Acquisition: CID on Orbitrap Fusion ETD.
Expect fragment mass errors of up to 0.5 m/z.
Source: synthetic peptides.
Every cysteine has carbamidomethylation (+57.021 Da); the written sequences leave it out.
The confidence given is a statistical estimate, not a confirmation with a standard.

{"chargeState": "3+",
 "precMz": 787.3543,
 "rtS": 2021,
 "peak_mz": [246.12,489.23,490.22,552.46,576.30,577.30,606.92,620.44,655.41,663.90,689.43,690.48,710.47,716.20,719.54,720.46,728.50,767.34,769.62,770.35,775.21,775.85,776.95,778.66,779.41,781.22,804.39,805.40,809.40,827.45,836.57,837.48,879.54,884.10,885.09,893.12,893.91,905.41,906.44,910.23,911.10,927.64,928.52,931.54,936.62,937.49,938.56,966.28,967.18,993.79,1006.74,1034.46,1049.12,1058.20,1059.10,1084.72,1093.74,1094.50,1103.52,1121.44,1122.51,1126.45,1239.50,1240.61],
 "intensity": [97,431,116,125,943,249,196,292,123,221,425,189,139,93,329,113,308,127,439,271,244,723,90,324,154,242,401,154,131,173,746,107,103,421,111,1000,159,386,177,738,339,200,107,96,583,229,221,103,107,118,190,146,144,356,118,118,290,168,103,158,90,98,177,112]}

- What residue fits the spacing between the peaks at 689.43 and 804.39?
  The separation is 114.96, consistent with aspartate (D) at residue mass 115.03.

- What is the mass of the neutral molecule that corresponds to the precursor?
  That works out to 2359.041 Da: (m/z − 1.00728) × 3.

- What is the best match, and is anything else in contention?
  DLDTHQVSDDLSETDISNEAR
Match probability: 99%

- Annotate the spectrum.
  b16++ (893.12) | y5+ (576.30) | b15++ (836.57) | b17++ (936.62) | y4+ (489.23) | y6+ (689.43) | b16-H2O++ (884.10) | y7+ (804.39) | y8+ (905.41) | b19++ (1058.20) | b13-H2O++ (719.54) | b14++ (778.66) | b13++ (728.50) | b11++ (620.44) | b20++ (1093.74) | y5+ 13C (577.30) | b12++ (663.90) | b17-H2O++ (927.64) | y6+ 13C (690.48) | y8+ 13C (906.44) | b11+ (1239.50) | b15-H2O++ (827.45) | y10+ (1121.44) | y7+ 13C (805.40) | y9+ (1034.46) | b19-H2O++ (1049.12) | b7+ (809.40) | y4+ 13C (490.22) | b11+ 13C (1240.61) | y10-H2O+ (1103.52) | b10+ (1126.45) | y2+ (246.12) | y10+ 13C (1122.51)

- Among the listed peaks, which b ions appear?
  b7, b10, b11, b12, b13, b14, b15, b16, b17, b19 and b20.